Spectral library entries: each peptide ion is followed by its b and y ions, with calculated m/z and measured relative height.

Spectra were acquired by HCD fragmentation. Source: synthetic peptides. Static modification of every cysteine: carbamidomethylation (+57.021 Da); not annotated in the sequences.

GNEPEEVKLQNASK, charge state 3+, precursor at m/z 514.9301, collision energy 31
147.113 11 "y(1)"
172.072 29 "b(2)"
234.145 6 "y(2)"
301.114 7 "b(3)"
394.735 6 "y(7)++"
419.225 4 "y(4)"
444.269 8 "y(8)++"
508.790 6 "y(9)++"
547.283 5 "y(5)"
573.312 17 "y(10)++"
621.838 100 "y(11)++"
660.367 11 "y(6)"
686.359 10 "y(12)++"
788.462 5 "y(7)"
887.531 3 "y(8)"
1016.573 3 "y(9)"
1145.616 2 "y(10)"

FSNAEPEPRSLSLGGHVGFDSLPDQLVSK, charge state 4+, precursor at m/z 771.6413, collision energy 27
147.113 9 "y(1)"
234.145 17 "y(2)"
235.108 23 "b(2)"
333.213 5 "y(3)"
349.151 13 "b(3)"
393.721 15 "y(7)++"
420.188 13 "b(4)"
446.297 4 "y(4)"
450.263 2 "y(8)++"
549.230 15 "b(5)"
574.356 9 "y(5)"
689.383 3 "y(6)"
714.859 3 "b(13)++"
766.710 5 "b(22)+++"
770.413 15 "y(22)+++"
786.436 43 "y(7)"
828.423 6 "y(16)++"
845.778 100 "y(24)+++"
888.792 27 "y(25)+++"
899.520 4 "y(8)"
912.471 29 "y(26)+++"
928.481 4 "y(18)++"
950.486 55 "y(27)+++"
950.807 75 "b(27)+++"
979.496 26 "y(28)+++"
979.817 43 "b(28)+++"
986.552 10 "y(9)"
1093.019 5 "b(21)++"
1101.579 8 "y(10)"
1248.647 5 "y(11)"
1305.668 19 "y(12)"
1404.737 5 "y(13)"

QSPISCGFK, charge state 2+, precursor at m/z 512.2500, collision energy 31
147.113 8 "y(1)"
216.098 15 "b(2)"
294.181 4 "y(2)"
351.203 9 "y(3)"
404.705 65 "y(7)++"
448.221 3 "y(8)++"
511.233 14 "y(4)"
598.265 85 "y(5)"
711.349 25 "y(6)"
808.402 100 "y(7)"
877.387 1 "b(8)"
895.434 7 "y(8)"

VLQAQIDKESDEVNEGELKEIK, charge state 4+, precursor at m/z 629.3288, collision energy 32
147.113 54 "y(1)"
213.160 100 "b(2)"
260.197 80 "y(2)"
315.713 5 "y(5)++"
341.218 30 "b(3)"
389.239 22 "y(3)"
408.745 24 "y(7)++"
412.255 8 "b(4)"
473.266 12 "y(8)++"
517.334 22 "y(4)"
530.288 48 "y(9)++"
540.314 5 "b(5)"
579.822 23 "y(10)++"
582.963 5 "y(15)+++"
614.314 5 "b(11)++"
621.306 15 "y(16)+++"
630.419 19 "y(5)"
644.343 10 "y(11)++"
659.000 9 "y(17)+++"
701.687 6 "y(18)+++"
701.857 7 "y(12)++"
725.366 51 "y(19)+++"
745.373 16 "y(13)++"
759.461 10 "y(6)"
768.052 46 "y(20)+++"
805.747 23 "y(21)+++"
809.894 13 "y(14)++"
816.483 69 "y(7)"
873.941 14 "y(15)++"
931.455 24 "y(16)++"
945.525 28 "y(8)"
987.997 23 "y(17)++"
1052.026 10 "y(18)++"
1059.568 58 "y(9)"
1087.545 17 "y(19)++"
1158.636 8 "y(10)"
1287.679 3 "y(11)"
1356.664 4 "b(12)"

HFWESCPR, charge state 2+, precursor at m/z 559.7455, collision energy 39
175.119 74 "y(1)"
272.172 73 "y(2)"
432.202 39 "y(3)"
687.289 57 "b(5)"
847.319 100 "b(6)"

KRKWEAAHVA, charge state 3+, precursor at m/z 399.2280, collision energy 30
189.123 11 "y(2)"
285.203 1 "b(2)"
300.192 2 "b(4)++"
326.182 3 "y(3)"
364.714 2 "b(5)++"
397.219 1 "y(4)"
400.232 2 "b(6)++"
413.298 2 "b(3)"
435.751 13 "b(7)++"
468.257 4 "y(5)"
504.280 100 "b(8)++"
534.291 1 "y(9)++"
553.815 1 "b(9)++"
597.299 2 "y(6)"
728.420 1 "b(5)"
799.457 1 "b(6)"
870.494 7 "b(7)"

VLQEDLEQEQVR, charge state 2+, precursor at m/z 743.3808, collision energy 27
175.119 26 "y(1)"
213.160 37 "b(2)"
274.187 10 "y(2)"
341.218 36 "b(3)"
402.246 26 "y(3)"
531.289 35 "y(4)"
637.305 36 "y(10)++"
659.347 65 "y(5)"
693.847 16 "y(11)++"
788.390 83 "y(6)"
901.474 31 "y(7)"
1016.501 76 "y(8)"
1145.543 100 "y(9)"
1273.602 73 "y(10)"